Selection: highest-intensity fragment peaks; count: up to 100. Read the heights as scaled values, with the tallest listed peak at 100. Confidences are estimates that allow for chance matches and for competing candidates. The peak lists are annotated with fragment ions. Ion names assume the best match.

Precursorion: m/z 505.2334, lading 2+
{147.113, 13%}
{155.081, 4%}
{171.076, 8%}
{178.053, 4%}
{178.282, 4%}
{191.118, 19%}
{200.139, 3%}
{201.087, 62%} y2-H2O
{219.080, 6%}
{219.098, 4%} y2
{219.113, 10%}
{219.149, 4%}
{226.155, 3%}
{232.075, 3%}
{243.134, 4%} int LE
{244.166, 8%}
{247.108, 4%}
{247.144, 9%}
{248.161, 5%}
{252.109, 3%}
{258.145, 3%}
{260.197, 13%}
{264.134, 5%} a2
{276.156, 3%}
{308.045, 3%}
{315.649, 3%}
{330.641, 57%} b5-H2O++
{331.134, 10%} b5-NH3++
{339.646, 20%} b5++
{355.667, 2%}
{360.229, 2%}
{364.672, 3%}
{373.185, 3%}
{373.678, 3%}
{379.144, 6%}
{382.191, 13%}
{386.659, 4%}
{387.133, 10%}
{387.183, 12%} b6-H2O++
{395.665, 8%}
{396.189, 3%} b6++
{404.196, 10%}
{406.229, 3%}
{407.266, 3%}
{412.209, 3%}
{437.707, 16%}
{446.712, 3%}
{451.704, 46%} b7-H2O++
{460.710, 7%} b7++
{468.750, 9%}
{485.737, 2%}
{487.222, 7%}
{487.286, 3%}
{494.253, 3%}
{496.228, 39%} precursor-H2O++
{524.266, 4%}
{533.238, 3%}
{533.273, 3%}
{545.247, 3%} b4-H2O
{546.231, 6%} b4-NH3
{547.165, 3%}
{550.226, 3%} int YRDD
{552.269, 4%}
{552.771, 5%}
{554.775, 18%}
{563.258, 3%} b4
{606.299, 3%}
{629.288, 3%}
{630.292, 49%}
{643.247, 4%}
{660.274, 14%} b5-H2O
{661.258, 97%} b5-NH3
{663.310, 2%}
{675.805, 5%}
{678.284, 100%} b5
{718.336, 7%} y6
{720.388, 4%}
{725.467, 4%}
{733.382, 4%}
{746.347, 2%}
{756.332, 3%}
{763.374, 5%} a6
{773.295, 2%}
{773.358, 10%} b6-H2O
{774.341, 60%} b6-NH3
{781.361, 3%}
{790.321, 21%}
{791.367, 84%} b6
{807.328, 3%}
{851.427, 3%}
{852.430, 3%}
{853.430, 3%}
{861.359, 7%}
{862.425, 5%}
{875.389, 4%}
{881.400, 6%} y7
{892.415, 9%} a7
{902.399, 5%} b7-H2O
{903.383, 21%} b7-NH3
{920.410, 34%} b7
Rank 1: QYRDDLEA (prob. 99%)
Monoisotopic mass: 1008.4512 Da
Precursor mass error: +1.0 ppm
Organism: Homo sapiens
Precursor neutral mass: 1008.452 Da
Order taken from the database: R3-D4

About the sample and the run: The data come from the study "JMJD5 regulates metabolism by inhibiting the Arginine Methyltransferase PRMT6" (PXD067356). The study covers Homo sapiens and Mus musculus. Experimental condition: genotype: JMJD5 catalytically dead mutant. Cleaved with trypsin. Instrument used: Orbitrap Fusion Lumos. Fragmentation used: HCD.